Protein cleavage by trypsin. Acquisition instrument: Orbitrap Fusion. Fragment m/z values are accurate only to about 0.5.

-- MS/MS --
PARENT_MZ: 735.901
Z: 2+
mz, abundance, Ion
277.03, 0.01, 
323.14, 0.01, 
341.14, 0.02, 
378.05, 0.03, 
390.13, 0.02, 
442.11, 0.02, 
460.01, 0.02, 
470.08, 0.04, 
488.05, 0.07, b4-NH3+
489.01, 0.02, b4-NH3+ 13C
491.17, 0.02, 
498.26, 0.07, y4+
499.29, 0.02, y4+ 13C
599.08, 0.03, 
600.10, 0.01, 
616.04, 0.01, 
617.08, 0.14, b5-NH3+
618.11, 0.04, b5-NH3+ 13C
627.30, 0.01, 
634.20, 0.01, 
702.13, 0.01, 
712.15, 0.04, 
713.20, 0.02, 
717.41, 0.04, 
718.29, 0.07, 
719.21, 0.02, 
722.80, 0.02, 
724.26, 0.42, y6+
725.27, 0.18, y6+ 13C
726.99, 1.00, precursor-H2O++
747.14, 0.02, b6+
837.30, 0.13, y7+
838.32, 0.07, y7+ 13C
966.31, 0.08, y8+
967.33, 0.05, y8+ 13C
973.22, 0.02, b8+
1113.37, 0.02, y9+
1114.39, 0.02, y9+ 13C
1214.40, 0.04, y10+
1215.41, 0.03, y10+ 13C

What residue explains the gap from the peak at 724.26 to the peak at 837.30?
The two peaks differ by 113.04; this matches leucine or isoleucine (L/I), residue mass 113.08.

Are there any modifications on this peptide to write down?
None to report.

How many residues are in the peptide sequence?
A total of 12 residues.

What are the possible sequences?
{"QQTFELPEPLLR": "secure"}

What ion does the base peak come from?
The peak at m/z 726.99 comes from precursor-H2O++, that is, the whole peptide after loss of water.

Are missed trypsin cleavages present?
Missed sites: 0.

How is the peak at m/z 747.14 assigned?
That's b6+ at m/z 747.14, in other words the first 6 residues (QQTFEL), charge 1+.